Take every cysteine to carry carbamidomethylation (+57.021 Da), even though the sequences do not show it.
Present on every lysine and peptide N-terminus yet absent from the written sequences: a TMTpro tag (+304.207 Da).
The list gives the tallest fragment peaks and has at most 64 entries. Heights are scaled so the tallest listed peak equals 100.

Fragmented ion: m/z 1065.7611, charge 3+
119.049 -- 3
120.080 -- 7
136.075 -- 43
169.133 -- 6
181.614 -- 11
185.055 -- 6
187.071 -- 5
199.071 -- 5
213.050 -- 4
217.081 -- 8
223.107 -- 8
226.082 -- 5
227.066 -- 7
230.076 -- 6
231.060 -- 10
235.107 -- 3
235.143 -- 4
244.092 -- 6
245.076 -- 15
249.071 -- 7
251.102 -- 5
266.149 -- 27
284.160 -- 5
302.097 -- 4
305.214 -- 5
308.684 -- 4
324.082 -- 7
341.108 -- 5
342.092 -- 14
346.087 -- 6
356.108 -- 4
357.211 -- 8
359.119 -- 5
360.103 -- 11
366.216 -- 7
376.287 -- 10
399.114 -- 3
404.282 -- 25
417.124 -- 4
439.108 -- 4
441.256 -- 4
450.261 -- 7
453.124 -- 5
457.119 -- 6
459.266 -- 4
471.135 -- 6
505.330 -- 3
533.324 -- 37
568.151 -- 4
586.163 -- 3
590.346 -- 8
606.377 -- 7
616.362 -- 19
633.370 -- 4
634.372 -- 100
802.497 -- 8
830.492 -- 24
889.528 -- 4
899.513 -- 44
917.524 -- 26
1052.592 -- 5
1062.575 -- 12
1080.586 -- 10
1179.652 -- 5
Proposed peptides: {"VETPVSYVGEDDEEDDDFNENDEDD": "90%"}
PTMs: only the fixed ones | Formula: C125[13C]7H188N28[15N]2O62 | Monoisotopic mass: 3194.2656 Da | Matched intensity: 79% | Cleavages seen: 8 of 24 | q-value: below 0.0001 | Observed mass: 3194.261 Da | Order not shown by the fragments: P4-V5, G9-E23
Fragment assignments:
- 120.080: immonium F
- 136.075: immonium Y
- 187.071: internal GE
- 217.081: internal ED-CO
- 223.107: internal SY-CO
- 226.082: internal NE-H2O
- 227.066: internal ED-H2O
- 230.076: internal ND
- 231.060: y_2-H2O
- 244.092: internal NE
- 245.076: internal ED
- 249.071: y_2
- 251.102: internal SY
- 266.149: internal PVS-H2O
- 284.160: internal PVS
- 302.097: internal GED
- 305.214: tag ion
- 341.108: internal END-H2O
- 346.087: internal DDD
- 359.119: internal END
- 360.103: y_3-H2O
- 376.287: a_1
- 404.282: b_1
- 417.124: internal GEDD
- 505.330: a_2
- 533.324: b_2
- 606.377: a_3
- 616.362: b_3-H2O
- 634.372: b_3
- 802.497: a_5
- 830.492: b_5
- 889.528: a_6
- 899.513: b_6-H2O
- 917.524: b_6
- 1052.592: a_7
- 1062.575: b_7-H2O
- 1080.586: b_7
- 1179.652: b_8

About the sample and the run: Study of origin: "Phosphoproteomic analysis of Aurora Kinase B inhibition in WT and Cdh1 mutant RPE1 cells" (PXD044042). Organism: Homo sapiens. Experimental condition: strain: RPE1; material: cells; tmt mix: wild type and Cdh1 mutant, barasertib and untreated. Cleavage enzyme: trypsin. Fragmentation: HCD; instrument: Orbitrap Eclipse.